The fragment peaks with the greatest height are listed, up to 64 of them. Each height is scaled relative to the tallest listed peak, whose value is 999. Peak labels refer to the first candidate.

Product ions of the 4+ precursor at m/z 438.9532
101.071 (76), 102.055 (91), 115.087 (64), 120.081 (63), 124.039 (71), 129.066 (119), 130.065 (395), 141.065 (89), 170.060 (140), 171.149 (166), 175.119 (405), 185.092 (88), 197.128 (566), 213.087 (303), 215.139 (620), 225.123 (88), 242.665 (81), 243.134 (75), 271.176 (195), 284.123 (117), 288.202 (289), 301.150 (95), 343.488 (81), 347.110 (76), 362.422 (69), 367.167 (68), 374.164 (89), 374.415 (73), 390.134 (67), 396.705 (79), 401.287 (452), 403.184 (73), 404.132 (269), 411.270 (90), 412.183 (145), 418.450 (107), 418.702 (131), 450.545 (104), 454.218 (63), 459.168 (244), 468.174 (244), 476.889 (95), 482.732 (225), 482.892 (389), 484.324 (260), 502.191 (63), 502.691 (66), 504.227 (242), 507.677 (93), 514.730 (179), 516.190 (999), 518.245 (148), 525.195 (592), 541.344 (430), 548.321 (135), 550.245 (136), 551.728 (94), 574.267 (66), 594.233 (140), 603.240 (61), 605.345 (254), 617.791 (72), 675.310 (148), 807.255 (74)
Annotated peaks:
175.12,y1
288.20,y2
401.29,y3
548.32,y4
605.35,y5
514.73,y9^2
550.25,y10^2
243.13,b2
271.18,y2-NH3
484.32,y4-CH4SO
541.34,y5-CH4SO
482.73,y9-CH4SO^2
518.25,y10-CH4SO^2
225.12,b2-H2O
102.06,a1
215.14,a2
284.12,PDA internal
412.18,PDAQ internal
101.07,Imm-Q
Shortlist:
- ELPDAQAGDNVGM(+15.99)LLR with a calcium ion in place of two protons (+37.947 Da); the site is not settled: 90%

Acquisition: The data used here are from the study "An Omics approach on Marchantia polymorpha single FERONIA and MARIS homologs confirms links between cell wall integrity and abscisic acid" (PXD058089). The sample comes from Marchantia polymorpha. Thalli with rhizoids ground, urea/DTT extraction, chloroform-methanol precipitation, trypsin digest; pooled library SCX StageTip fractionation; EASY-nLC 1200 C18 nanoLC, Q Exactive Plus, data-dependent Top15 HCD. Experimental condition: run type: fraction series; material: thallus with rhizoids; pooled conditions: Tak-1, Tak-2, Mpfer-1, Mpmri-1; extract: strong cation exchange fractionation; fraction: SCX fraction 5. Proteins were digested with trypsin. The fragmentation method was HCD, and the measurements were made on Q Exactive Plus.